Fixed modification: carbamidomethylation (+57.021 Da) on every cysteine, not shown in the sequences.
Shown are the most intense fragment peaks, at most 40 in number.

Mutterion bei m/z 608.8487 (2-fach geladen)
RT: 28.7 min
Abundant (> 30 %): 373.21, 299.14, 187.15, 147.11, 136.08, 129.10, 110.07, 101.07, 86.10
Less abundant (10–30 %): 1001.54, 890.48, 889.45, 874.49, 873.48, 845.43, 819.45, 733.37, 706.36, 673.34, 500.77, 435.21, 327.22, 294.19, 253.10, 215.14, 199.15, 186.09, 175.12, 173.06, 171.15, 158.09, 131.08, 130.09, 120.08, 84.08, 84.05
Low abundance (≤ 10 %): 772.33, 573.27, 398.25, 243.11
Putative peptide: VVQAISALCQK
Confidence in the match: very strong, 99%
Other contenders: -
Modified residues: only the fixed ones
Calculated monoisotopic mass: 1215.6645 Da
Explained intensity: 43%
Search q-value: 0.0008
Precursor neutral mass: 1215.683 Da
Cleavage: one end was not made by the enzyme
Stretches of unproven order: S6-L8, C9-Q10
Peak assignments: 84.05 (Imm-Q-NH3), 84.08 (Imm-K-NH3), 86.10 (Imm-L/I), 101.07 (Imm-Q), 129.10 (y1-H2O), 130.09 (y1-NH3), 147.11 (y1), 171.15 (a2), 199.15 (b2), 398.25 (b4), 435.21 (y3), 500.77 (y9-H2O++), 706.36 (y6), 819.45 (y7), 890.48 (y8)

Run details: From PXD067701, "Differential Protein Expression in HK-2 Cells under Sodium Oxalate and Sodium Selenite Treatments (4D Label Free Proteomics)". Species: Homo sapiens. Sample conditions: strain: HK-2; material: cells. Proteolytic enzyme: trypsin. Data were collected with HCD fragmentation on Q Exactive.